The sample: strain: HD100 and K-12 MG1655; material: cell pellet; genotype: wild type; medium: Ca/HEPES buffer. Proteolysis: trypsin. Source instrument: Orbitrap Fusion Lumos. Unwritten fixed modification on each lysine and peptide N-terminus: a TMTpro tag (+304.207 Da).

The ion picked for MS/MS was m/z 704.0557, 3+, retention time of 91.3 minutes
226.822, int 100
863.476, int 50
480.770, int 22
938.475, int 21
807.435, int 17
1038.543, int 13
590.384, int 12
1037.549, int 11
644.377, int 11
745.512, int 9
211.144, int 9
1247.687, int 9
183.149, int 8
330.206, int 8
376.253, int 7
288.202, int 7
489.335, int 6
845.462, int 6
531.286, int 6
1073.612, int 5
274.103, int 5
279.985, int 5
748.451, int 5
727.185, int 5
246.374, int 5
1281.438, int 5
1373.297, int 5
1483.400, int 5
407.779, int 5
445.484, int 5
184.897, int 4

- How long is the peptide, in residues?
  Peptide length = 16 residues.

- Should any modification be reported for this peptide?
  The answer is no.

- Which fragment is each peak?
  863.48,b6
938.48,y7
807.44,y6
590.38,b3
1037.55,y8
644.38,y5
211.14,PL internal
1247.69,y10
183.15,PL-CO internal
376.25,b1
288.20,y2
489.34,b2
845.46,b6-H2O
531.29,y4
1073.61,b8
274.10,SAD internal
748.45,b5

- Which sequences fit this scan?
  ALTSADPLVMYLNEIR
Reliability: 99%

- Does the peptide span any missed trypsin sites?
  No.

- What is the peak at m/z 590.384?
  m/z 590.384 is assigned as b3, that is, the first 3 residues (ALT), charge 1+.

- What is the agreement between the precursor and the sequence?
  Theoretical m/z = 704.0561, thus error = -0.6 ppm.